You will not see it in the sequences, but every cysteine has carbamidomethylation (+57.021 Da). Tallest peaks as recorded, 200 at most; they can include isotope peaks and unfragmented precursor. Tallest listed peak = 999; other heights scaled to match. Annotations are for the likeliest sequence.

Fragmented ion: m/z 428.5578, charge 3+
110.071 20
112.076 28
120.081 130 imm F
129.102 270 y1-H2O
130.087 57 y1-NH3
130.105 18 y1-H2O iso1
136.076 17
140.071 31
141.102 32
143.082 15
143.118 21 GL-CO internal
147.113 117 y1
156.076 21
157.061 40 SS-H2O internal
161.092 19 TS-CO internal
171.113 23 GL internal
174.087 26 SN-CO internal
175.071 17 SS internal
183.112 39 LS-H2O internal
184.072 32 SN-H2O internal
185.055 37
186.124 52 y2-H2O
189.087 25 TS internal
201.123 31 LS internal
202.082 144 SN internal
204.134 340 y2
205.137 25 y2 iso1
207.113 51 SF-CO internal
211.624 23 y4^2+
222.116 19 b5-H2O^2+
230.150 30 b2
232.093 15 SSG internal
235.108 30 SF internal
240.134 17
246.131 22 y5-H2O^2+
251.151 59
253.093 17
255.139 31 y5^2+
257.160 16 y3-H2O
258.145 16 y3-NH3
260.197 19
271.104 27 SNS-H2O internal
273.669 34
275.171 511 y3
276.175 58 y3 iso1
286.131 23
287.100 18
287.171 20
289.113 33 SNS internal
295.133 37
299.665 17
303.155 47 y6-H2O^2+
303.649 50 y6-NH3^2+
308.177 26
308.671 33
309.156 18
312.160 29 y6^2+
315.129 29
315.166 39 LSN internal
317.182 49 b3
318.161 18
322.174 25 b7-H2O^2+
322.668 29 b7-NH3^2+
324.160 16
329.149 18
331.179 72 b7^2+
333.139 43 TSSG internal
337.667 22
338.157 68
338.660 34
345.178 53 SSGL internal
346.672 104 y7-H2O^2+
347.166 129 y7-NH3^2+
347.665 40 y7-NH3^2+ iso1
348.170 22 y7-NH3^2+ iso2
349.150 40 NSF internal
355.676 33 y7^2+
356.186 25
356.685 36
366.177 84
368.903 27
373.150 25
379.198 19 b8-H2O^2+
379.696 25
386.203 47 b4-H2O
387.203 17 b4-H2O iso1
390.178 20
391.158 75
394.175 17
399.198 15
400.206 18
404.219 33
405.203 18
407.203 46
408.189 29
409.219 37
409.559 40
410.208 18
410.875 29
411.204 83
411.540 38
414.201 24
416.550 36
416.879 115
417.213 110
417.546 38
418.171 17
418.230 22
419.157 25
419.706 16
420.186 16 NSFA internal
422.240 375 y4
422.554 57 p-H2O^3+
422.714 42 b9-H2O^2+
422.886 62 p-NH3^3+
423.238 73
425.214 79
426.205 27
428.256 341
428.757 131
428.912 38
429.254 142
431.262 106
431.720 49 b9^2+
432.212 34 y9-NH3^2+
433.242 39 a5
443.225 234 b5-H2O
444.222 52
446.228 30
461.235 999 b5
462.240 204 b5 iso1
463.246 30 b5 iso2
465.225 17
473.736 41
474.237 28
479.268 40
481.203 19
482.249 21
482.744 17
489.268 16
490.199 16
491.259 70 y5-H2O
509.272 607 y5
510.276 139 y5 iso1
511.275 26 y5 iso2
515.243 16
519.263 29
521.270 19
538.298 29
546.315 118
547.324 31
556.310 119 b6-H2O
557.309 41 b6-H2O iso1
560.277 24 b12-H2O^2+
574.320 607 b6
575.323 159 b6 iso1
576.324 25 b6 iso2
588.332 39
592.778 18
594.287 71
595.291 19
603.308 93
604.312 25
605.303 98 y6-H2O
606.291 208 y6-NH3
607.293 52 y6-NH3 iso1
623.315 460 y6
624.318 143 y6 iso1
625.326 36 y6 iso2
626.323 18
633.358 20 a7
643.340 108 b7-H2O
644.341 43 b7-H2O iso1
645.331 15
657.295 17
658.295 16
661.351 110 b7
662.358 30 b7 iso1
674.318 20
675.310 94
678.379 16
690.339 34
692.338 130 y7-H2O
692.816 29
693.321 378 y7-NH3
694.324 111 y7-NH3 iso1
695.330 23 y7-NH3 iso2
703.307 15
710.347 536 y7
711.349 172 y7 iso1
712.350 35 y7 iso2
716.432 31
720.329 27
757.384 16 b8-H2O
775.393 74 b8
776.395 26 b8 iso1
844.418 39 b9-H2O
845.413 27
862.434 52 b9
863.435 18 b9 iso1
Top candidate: KTSSGLSNSFAGK
Match confidence: near certain
Theoretical neutral mass: 1282.6517 Da
Error: -0.1 ppm
Matched intensity: 72%
Cleavages seen: 10 of 12
Neutral mass: 1282.652 Da

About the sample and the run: Experimental condition: run type: standard. The technique used to fragment the peptides was HCD. Sample: chemically synthesised peptides.